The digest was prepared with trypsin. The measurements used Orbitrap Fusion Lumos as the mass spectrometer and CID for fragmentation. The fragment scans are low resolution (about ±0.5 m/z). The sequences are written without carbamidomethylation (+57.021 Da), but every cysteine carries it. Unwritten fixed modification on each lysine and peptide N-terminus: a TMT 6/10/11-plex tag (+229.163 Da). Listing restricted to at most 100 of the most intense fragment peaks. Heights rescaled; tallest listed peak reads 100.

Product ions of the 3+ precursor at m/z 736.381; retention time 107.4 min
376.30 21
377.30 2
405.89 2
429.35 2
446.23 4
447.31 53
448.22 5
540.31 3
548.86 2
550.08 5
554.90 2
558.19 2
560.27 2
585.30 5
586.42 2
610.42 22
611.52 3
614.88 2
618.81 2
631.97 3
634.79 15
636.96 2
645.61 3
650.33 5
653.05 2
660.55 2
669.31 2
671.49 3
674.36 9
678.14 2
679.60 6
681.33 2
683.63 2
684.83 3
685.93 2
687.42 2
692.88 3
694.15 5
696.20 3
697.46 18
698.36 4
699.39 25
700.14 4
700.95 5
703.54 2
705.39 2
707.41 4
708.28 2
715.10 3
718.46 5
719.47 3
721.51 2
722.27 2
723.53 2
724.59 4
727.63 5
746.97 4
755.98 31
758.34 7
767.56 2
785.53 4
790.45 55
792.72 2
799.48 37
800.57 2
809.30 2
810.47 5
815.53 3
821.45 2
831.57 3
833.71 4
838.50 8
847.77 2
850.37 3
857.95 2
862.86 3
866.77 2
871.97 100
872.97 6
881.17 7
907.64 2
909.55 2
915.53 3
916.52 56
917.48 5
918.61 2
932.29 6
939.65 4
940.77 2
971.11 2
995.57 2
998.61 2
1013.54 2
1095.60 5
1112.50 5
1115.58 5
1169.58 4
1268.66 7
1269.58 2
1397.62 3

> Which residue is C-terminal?
K, that is, lysine.

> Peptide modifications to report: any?
No.

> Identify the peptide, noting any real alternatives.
{"FANFESDEVELSYAK": "firm, 99%"}

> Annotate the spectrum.
376.30 (y1), 429.35 (y2-H2O), 447.31 (y2), 610.42 (y3), 611.52 (y3 13C), 634.79 (b9++), 697.46 (y4), 698.36 (y4 13C), 699.39 (b10++), 755.98 (b11++), 790.45 (b12-H2O++), 799.48 (b12++), 821.45 (b5-NH3), 838.50 (b5), 939.65 (y6), 940.77 (y6 13C), 1169.58 (b8), 1268.66 (b9), 1269.58 (b9 13C), 1397.62 (b10)